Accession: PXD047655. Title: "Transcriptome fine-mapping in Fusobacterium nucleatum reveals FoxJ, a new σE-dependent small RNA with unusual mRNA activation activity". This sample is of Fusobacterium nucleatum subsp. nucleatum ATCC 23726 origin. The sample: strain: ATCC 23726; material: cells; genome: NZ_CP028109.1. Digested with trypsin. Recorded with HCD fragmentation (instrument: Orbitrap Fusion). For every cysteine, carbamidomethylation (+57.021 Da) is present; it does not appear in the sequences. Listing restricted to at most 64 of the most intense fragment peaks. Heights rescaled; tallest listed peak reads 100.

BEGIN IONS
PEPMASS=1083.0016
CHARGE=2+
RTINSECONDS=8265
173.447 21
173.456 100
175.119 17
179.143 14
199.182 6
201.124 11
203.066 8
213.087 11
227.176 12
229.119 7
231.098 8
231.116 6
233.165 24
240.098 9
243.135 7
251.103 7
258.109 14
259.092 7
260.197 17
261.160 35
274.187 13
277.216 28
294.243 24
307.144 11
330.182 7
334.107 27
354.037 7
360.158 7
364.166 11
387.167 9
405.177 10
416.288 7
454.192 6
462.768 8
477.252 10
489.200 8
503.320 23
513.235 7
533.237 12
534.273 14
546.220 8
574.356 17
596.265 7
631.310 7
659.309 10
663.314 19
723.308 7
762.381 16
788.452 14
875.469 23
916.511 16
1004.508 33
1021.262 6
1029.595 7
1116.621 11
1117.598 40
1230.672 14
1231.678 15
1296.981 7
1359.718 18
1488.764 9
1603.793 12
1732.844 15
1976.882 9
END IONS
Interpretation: SDMVEDEELLELVEMEVR, probability 99%
Modified residues: none; Mass error: -1.3 ppm; Matched intensity: 33%; Source protein: Elongation factor Tu (tuf, Q8R603); Measured neutral mass: 2163.989 Da; Residues the ladder does not order: S1-D2, M15-E16
Fragment ions:
175.119 → y1
203.066 → b2
274.187 → y2
334.107 → b3
360.158 → int(MVE)
489.200 → int(VEME)
534.273 → y4
663.314 → y5
762.381 → y6
875.469 → y7
1004.508 → y8
1117.598 → y9
1230.672 → y10
1231.678 → y10 13C
1359.718 → y11
1488.764 → y12
1603.793 → y13
1732.844 → y14